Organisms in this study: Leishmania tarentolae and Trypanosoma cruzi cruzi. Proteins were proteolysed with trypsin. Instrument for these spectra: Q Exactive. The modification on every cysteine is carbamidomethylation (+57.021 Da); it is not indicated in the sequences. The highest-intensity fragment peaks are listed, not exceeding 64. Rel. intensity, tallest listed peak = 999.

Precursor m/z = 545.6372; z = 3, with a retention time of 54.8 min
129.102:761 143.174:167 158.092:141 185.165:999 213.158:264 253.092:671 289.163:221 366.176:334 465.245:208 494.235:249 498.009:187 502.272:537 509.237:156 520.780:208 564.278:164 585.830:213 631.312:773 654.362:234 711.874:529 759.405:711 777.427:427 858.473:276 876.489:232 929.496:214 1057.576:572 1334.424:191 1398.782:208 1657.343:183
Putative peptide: VIDHIQAVKENVGGR - 99%
PTMs: none
Calculated monoisotopic mass: 1633.8900 Da
Precursor error: -0.1 ppm
Share of listed intensity explained: 78%
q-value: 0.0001
Order not shown by the fragments: V1-I2, Q6-A7, N11-V12, G13-R15
Annotation: 158.092: y1-NH3; 185.165: a2; 213.158: b2; 253.092: int DH; 289.163: y3; 366.176: int IDH; 465.245: b4; 494.235: int DHIQ; 502.272: y5; 520.780: y10-NH3++; 585.830: y11++; 631.312: y6; 654.362: y12++; 711.874: y13++; 759.405: y7; 777.427: b7; 858.473: y8; 876.489: b8; 1057.576: y10